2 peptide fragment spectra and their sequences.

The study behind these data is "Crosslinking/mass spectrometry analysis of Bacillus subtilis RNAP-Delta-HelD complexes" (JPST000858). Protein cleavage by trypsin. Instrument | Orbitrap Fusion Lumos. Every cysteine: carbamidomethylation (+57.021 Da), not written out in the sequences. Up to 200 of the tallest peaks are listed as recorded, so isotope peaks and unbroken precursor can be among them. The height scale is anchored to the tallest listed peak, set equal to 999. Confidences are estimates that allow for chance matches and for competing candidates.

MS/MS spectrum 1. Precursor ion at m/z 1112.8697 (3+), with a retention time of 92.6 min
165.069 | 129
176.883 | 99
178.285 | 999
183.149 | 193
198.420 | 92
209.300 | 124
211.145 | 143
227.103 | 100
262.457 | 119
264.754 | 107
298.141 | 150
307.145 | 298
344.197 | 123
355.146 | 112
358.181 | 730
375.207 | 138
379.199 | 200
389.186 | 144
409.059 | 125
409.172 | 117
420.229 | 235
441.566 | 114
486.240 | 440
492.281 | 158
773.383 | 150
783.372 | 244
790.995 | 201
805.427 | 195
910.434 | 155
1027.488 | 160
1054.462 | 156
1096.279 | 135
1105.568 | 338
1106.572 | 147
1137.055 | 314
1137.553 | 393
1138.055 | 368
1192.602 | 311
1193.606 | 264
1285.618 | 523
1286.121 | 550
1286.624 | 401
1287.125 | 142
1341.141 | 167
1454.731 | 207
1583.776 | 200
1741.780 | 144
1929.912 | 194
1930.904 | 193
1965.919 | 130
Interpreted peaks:
y2 307.145
y3 420.229
y8 805.427
y11 1105.568
y12 1192.602
y14 1454.731
y15 1583.776
y19 1929.912
y22^2 1137.055
y25^2 1285.618
b4 379.199
b5 492.281
y26-NH3^2 1341.141
b2-H2O 165.069
int. PL-CO 183.149
int. PL 211.145
int. PE 227.103
int. PEA 298.141
int. PFV 344.197
int. PLM(ox) 358.181
int. LM(ox)Q 389.186
int. PLM(ox)Q 486.240
y11+i 1106.572
y22^2+i 1137.553
y22^2+2i 1138.055
y12+i 1193.606
y25^2+i 1286.121
y25^2+2i 1286.624
y25^2+3i 1287.125
y19+i 1930.904
Likeliest peptide: (pyro)-QAVPLM(ox)QPEAPFVGTGMEYVSGKDSGAAVICK
Match confidence: 90%
Monoisotopic mass: 3335.5876 Da
Bonds covered: 12 of 31
Order not shown by the fragments: Q1-P4, M6-Q7, P8-A10, P11-V13, G14-M17, Y19-V20, G22-D24, S25-V29, C31-K32

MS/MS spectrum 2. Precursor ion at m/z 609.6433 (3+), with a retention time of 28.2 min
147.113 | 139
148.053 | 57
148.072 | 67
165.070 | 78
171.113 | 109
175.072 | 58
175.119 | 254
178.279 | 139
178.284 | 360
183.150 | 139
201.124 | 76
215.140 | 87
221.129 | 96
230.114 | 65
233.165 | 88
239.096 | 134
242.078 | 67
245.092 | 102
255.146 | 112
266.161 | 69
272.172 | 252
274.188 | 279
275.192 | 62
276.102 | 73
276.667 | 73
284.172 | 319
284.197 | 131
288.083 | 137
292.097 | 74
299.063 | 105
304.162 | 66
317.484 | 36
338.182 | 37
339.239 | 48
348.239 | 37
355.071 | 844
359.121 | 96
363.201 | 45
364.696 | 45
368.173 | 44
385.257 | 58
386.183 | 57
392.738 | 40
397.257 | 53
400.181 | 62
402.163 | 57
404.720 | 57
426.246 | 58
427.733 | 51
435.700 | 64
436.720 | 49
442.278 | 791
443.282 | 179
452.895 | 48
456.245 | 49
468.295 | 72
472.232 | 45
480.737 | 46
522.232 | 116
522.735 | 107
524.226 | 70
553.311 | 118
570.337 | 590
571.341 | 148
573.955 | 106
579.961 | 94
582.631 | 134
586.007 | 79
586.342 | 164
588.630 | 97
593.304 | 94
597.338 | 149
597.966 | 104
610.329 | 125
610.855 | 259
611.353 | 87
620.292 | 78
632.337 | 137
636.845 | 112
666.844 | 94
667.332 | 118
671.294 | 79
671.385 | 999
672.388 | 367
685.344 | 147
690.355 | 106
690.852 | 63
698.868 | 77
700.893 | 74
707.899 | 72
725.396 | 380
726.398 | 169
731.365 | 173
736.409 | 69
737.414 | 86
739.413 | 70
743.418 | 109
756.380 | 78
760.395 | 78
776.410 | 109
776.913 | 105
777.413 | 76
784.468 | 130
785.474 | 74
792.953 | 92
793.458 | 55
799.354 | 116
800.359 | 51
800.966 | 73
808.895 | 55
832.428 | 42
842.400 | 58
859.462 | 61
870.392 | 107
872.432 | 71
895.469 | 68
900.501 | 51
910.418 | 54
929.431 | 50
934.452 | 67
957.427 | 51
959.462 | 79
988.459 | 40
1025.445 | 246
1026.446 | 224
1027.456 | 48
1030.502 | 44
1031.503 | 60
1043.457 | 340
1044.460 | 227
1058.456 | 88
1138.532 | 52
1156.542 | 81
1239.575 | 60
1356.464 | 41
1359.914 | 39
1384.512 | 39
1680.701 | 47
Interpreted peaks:
y1 175.119
y2 272.172
y3 385.257
y4 442.278
y5 570.337
y6 671.385
y7 784.468
y7^2 392.738
b3 386.183
b11 1043.457
b11^2 522.232
b12 1156.542
y2-NH3 255.146
y5-NH3 553.311
b3-H2O 368.173
b10-H2O 910.418
b11-H2O 1025.445
b12-H2O 1138.532
b13-H2O 1239.575
b13-H2O^2 620.292
a2 221.129
int. GNDI 400.181
y4+i 443.282
b11^2+i 522.735
y5+i 571.341
y6+i 672.388
y7+i 785.474
b11-H2O+i 1026.446
b11-H2O+2i 1027.456
b11+i 1044.460
Likeliest peptide: TFHSGGVAGNDITQGLPR
Match confidence: 90%
Monoisotopic mass: 1825.9071 Da
Bonds covered: 8 of 17
Order not shown by the fragments: T1-H3, S4-D11